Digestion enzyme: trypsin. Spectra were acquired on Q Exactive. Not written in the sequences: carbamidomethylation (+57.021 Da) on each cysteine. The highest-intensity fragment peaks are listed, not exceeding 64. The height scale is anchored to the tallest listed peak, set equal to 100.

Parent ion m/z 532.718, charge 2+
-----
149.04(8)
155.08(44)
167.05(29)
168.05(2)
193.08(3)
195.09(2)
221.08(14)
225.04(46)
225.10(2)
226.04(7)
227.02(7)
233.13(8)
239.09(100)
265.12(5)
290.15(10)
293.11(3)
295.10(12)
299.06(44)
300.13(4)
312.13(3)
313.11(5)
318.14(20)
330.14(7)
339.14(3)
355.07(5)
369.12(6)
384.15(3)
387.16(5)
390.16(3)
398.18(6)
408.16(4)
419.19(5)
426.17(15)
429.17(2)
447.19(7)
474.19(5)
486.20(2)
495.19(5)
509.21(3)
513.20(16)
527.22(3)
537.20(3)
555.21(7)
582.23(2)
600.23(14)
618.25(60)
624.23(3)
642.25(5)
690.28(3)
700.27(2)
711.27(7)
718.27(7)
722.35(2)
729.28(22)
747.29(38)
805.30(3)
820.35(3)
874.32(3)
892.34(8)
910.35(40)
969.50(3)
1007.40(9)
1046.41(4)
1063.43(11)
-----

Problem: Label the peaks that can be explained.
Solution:
y7	618.25
b2	155.08
y9	910.35
y8	747.29
y8-H2O	729.28
b3	318.14
y6-H2O	513.20
y7-H2O	600.23
a3	290.15
y10	1007.40
y9-H2O	892.34
b4	447.19
y3	330.14
int. YE-CO	265.12
y4	387.16
a4	419.19
y10-H2O++	495.19
y5	474.19
b3-H2O	300.13
int. YE	293.11
int. GSGH	339.14
int. PYE	390.16
y2	193.08
y3-H2O	312.13
int. GH	195.09
int. HS	225.10
b4-H2O	429.17

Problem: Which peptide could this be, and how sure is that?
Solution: GPYESGSGHSS (almost certain, 99%)

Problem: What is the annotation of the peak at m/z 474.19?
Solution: Ion: y5. m/z: 474.19. Corresponds to the last 5 residues (SGHSS), charge 1+.

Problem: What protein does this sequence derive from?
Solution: Hornerin (HRNR, Q86YZ3), residues 572 to 582.

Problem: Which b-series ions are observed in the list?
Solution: b2, b3 and b4.

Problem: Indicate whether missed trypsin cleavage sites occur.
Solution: No missed cleavages.